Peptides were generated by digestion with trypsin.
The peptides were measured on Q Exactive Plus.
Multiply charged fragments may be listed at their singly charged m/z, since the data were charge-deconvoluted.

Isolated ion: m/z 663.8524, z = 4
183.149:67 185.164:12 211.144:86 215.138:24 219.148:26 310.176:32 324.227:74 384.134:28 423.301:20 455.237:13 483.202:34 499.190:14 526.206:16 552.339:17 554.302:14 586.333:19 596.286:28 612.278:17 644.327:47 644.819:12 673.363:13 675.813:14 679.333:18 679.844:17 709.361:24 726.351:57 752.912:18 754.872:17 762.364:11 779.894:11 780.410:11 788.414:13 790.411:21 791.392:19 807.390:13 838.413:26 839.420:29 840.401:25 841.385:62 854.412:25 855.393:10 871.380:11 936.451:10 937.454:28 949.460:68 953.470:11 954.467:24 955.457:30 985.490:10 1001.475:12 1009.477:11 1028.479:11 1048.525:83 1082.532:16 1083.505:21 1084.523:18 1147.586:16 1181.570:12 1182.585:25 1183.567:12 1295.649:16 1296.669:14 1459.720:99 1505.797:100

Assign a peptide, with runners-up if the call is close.
SKGEELFTGVVPILVELDGDVNGHK
Probability correct: 0.99
Close rivals: none found

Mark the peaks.
324.227 is internal-PIL | 455.237 is y4 | 552.339 is internal-PILVE | 554.302 is y5 | 644.327 is b6 | 726.351 is y7 | 791.392 is b7 | 841.385 is y8 | 936.451 is y9-H2O | 937.454 is y9-NH3 | 949.460 is b9 | 954.467 is y9 | 1048.525 is b10 | 1083.505 is y10 | 1147.586 is b11 | 1182.585 is y11 | 1295.649 is y12 | 1505.797 is y14